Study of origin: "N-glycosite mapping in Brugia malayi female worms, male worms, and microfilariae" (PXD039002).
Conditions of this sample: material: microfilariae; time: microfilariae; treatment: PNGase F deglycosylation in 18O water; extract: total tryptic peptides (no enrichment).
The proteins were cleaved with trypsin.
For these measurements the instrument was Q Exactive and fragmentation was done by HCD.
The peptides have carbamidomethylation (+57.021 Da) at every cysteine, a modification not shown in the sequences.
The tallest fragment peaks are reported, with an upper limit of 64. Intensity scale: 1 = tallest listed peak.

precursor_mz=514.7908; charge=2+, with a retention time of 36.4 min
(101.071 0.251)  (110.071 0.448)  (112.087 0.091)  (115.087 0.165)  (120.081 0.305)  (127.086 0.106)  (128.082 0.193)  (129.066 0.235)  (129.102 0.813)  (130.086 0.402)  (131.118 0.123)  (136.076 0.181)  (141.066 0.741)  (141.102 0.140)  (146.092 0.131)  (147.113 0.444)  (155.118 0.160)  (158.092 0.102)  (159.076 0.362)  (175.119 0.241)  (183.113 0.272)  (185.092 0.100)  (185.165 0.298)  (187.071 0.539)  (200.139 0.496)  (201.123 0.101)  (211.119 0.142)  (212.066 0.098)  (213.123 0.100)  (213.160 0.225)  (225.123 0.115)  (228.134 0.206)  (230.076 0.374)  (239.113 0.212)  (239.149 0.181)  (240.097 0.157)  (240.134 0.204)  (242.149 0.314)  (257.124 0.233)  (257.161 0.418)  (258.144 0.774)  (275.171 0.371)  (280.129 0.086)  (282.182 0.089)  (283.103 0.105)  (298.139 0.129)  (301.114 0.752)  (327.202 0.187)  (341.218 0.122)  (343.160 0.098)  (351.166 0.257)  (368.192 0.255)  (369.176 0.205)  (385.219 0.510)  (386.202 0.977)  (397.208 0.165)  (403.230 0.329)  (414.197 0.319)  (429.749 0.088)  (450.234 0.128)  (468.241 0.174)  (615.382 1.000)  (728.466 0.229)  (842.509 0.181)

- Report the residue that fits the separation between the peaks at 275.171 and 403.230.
  Subtraction gives 128.059, which matches the residue mass of glutamine (Q) (128.059).

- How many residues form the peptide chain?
  Residue count: 9.

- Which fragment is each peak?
  - y1, 147.113
- y2, 275.171
- y3, 403.230
- y5, 615.382
- y6, 728.466
- y7, 842.509
- b2, 187.071
- b3, 301.114
- b4, 414.197
- y1-H2O, 129.102
- y1-NH3, 130.086
- y2-H2O, 257.161
- y2-NH3, 258.144
- y3-H2O, 385.219
- y3-NH3, 386.202
- b3-H2O, 283.103
- a2, 159.076
- int(NLV), 327.202
- int(VIQ), 341.218
- int(DNL), 343.160
- immonium Q, 101.071

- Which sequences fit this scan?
  ADNLVIQQK (0.99)